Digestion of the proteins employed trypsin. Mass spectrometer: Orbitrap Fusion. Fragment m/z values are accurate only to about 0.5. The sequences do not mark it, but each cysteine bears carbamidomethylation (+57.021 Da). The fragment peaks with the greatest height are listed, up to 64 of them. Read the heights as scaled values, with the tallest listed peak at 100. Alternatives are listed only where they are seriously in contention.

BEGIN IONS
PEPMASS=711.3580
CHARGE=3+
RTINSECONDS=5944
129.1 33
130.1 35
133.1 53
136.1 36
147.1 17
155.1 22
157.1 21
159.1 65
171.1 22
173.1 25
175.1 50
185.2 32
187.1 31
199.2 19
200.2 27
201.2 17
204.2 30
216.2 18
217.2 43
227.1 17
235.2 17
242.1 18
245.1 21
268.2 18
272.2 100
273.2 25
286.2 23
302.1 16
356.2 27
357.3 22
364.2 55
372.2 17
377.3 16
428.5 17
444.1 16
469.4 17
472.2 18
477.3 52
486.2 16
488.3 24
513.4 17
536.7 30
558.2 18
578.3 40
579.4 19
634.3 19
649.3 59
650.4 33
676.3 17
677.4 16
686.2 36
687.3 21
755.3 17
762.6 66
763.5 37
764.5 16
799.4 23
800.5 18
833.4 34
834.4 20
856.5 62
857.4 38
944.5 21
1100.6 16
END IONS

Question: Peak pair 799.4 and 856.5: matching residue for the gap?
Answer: A residue mass of 57.0, that of glycine (G), matches the observed gap of 57.1.

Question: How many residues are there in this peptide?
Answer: It has 20 residues.

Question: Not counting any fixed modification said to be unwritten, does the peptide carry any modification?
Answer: None.

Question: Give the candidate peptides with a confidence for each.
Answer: AFHSDQLGPFAQALATLCGK, 99%

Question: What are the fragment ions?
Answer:
ion	m/z
y1-18	129.1
y1-17	130.1
y1	147.1
y2	204.2
b3	356.2
y3	364.2
y4	477.3
b5	558.2
y5	578.3
y5 isotope	579.4
y6	649.3
b13^2 or b6	686.2
y7	762.6
y7 isotope	763.5
b7	799.4
y8	833.4
y8 isotope	834.4
b8	856.5
b8 isotope	857.4
y9-17	944.5
b10	1100.6

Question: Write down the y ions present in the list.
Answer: y1, y2, y3, y4, y5, y6, y7 and y8.

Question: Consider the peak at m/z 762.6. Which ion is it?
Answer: Peak at m/z 762.6, assigned y7: the last 7 residues (LATLCGK), charge 1+.

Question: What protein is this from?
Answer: ornithine aminotransferase (MSMEI_1378, I7G3X8), residues 105 to 124 (not unique: other genes encoding it, 1).